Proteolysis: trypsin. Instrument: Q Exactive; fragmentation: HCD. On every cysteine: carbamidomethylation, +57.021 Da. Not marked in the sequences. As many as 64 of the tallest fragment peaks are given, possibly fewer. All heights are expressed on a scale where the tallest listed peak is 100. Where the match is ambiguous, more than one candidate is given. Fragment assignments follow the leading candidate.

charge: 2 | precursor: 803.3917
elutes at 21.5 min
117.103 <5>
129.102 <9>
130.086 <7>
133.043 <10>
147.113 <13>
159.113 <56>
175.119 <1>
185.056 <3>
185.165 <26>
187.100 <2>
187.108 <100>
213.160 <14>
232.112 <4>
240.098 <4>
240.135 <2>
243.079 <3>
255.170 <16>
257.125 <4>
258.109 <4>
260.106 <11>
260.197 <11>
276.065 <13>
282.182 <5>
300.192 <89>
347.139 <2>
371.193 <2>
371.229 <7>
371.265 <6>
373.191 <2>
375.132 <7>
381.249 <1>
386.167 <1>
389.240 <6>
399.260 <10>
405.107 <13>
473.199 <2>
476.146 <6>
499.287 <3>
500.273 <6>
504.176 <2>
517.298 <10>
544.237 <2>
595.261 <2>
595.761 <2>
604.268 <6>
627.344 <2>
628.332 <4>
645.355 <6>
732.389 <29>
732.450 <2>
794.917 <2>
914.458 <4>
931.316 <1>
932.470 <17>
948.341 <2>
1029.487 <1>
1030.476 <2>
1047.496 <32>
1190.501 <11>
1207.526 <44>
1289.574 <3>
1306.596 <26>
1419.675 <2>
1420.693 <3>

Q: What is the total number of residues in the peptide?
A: Peptide length = 14 residues.

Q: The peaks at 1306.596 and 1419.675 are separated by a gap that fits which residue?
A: The peaks are 113.079 apart, matching leucine or isoleucine (L/I) with residue mass 113.084.

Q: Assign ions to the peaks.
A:
y1+ +K 147.113
y2+ +L 260.197
y3+ +E 389.240
y4+ +Q 517.298
y5+ +Q 645.355
y6+ +S 732.389
y8+ +EA 932.470
y9+ +D 1047.496
y10+ +C 1207.526
y10++ 604.268
y11+ +V 1306.596
y12+ +I 1419.675
b2+ +SV 187.108
b3+ +I 300.192
b4+ +V 399.260
y1-H2O+ 129.102
y1-NH3+ 130.086
y3-H2O+ 371.229
y4-H2O+ 499.287
y4-NH3+ 500.273
y5-H2O+ 627.344
y5-NH3+ 628.332
y8-H2O+ 914.458
y9-H2O+ 1029.487
y9-NH3+ 1030.476
y10-NH3+ 1190.501
y10-H2O++ 595.261
y11-NH3+ 1289.574
b3-H2O+ 282.182
b4-H2O+ 381.249
a2+ 159.113
a4+ 371.265
VI-CO internal 185.165
VI internal 213.160
VC-CO internal 232.112
QE-H2O internal 240.098
QQ internal 257.125
QE internal 258.109
VC internal 260.106
CD internal 276.065
QEL internal 371.193
IVC internal 373.191
VCD internal 375.132
QQE internal 386.167
CDE internal 405.107
SQQE internal 473.199
CDEA internal 476.146
VCDE internal 504.176
immonium C(cam) 133.043
y10-H2O++ isotope 595.761

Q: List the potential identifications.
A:
1) SVIVCDEASQQELK, probability 0.99

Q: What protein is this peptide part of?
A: Glucosamine-6-phosphate deaminase (nagB, B6EN78), residues 235 to 248.